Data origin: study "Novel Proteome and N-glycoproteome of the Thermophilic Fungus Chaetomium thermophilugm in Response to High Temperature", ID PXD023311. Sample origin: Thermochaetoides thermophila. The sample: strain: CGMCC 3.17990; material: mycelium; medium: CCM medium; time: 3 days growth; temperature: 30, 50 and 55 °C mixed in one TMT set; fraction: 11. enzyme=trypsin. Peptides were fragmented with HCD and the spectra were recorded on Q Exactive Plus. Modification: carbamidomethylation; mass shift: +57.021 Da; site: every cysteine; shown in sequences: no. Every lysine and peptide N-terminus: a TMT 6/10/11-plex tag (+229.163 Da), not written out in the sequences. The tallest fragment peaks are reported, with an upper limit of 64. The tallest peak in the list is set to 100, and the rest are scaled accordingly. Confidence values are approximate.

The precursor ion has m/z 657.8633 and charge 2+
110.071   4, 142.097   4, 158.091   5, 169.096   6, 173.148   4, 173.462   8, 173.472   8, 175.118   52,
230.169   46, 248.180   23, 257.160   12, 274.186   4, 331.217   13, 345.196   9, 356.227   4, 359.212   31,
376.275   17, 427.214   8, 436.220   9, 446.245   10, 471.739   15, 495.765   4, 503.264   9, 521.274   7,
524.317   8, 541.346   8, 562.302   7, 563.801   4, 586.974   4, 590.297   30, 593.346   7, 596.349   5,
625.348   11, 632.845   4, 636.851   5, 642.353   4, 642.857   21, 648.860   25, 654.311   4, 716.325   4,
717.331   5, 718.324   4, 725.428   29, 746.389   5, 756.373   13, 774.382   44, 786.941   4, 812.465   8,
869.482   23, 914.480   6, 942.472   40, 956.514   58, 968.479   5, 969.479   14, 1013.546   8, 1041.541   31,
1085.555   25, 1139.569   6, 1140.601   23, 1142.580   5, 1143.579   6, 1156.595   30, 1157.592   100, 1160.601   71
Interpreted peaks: y1 = 175.118, y2 = 274.186, y5 = 541.346, y7 = 725.428, y8 = 812.465, y9 = 869.482, y10 = 956.514, b1 = 359.212, b2 = 446.245, b3 = 503.264, b4 = 590.297, b6 = 774.382, b8 = 942.472, b9 = 1041.541, b10 = 1140.601, y1-NH3 = 158.091, y2-NH3 = 257.160, y3-NH3 = 356.227, y5-NH3 = 524.317, b6-H2O = 756.373, a1 = 331.217, a4 = 562.302, a6 = 746.389, a8 = 914.480, a9 = 1013.546, parent-H2O 2+ = 648.860, PA internal = 169.096, cleaved tag = 230.169
ID: ESGSPSPAVVR (near certain, 99%)
PTMs: only the fixed ones
Molecular formula: C53[13C]4H96N15[15N]O19
Monoisotopic mass: 1313.7142 Da
Share of listed intensity explained: 54%
Bond coverage: 8 of 10
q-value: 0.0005
Species: Chaetomium thermophilum
Stretches of unproven order: P5-S6, P7-A8